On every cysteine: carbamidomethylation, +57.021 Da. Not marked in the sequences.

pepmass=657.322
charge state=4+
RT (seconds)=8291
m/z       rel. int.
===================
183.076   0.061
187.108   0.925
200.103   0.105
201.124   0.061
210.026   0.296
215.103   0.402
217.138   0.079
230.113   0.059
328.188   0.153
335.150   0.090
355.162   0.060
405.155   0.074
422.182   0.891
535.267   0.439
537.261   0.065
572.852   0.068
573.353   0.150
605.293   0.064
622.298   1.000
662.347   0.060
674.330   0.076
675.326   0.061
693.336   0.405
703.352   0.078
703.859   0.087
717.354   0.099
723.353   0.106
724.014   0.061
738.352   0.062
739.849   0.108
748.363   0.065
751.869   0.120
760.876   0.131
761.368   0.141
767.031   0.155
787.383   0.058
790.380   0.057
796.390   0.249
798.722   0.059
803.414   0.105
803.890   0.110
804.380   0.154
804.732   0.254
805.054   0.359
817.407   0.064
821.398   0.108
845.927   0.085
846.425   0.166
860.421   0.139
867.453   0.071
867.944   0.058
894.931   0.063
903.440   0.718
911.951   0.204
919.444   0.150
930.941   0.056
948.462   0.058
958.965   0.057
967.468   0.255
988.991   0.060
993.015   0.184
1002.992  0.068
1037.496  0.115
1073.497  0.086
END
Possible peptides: no reliable match

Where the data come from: Enzyme: trypsin. Mass spectrometer: Q Exactive.